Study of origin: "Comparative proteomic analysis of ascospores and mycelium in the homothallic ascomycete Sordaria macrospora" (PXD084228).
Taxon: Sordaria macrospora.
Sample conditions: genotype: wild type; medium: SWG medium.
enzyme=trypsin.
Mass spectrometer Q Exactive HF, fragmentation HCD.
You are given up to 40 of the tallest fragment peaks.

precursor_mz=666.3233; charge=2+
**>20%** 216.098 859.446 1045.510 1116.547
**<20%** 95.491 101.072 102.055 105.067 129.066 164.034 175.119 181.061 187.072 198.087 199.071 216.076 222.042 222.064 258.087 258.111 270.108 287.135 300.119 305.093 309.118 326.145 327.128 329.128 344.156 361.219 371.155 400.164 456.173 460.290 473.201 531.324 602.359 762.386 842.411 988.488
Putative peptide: SQAGEPC[Carbamidomethyl]AAVSVR
Confidence: confident, 99%
Next best: none found
Molecular formula: C53H90N18O20S; Monoisotopic mass: 1330.6299 Da; Precursor mass error: +1.6 ppm; Matched intensity: 82%; Backbone bonds with an ion: 10 of 12; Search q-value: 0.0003; Protein's organism: Sordaria macrospora; Observed mass: 1330.632 Da; Residues whose order the peaks leave open: S1-Q2, S11-V12
Assigned peaks: {"immonium Q": 101.072, "immonium E": 102.055, "internal-AG": 129.066, "y1": 175.119, "internal-GE": 187.072, "b2-H2O": 198.087, "b2-NH3": 199.071, "b2": 216.098, "b3-NH3": 270.108, "b3": 287.135, "b4-H2O": 326.145, "b4-NH3": 327.128, "internal-PC[Carbamidomethyl]A": 329.128, "b4": 344.156, "y3": 361.219, "internal-PC[Carbamidomethyl]AA": 400.164, "b5-NH3": 456.173, "y4": 460.290, "b5": 473.201, "y5": 531.324, "y6": 602.359, "y7": 762.386, "y8": 859.446, "y9": 988.488, "y10": 1045.510, "y11": 1116.547}